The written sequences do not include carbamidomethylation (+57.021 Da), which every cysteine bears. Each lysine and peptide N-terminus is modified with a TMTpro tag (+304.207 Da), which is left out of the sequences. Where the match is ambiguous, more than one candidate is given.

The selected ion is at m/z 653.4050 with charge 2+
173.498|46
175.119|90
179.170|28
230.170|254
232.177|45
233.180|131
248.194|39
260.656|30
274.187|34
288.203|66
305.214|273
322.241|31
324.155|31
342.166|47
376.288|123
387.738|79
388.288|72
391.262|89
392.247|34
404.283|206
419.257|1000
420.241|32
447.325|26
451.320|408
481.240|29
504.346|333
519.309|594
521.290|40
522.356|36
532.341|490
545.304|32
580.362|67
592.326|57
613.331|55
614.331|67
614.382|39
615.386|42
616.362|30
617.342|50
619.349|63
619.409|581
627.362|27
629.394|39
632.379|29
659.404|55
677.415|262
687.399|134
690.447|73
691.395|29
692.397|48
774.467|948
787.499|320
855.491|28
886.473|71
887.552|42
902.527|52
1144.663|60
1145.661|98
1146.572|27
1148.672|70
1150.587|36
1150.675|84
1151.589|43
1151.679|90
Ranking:
* VDPAPAK [very strong]
PTMs: only the fixed ones | Chemical formula: C47[13C]14H102N10[15N]4O16 | Share of listed intensity explained: 38% | Cleavages seen: 6 of 6 | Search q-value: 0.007 | Taxon: Rattus norvegicus
Ion assignments:
ion	m/z
b2	519.309
y3	619.409
y1	451.320
y2-H2O	504.346
y5	787.499
intact tag	305.214
b1	404.283
b4	687.399
a1	376.288
y4	690.447
a4	659.404
y6	902.527
y2	522.356
b3	616.362
b6	855.491

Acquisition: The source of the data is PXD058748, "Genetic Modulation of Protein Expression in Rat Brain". Material from Rattus norvegicus was analysed. Recorded for this sample: material: whole brain. Proteins were proteolysed with trypsin. Instrument = Orbitrap Fusion; fragmentation = HCD.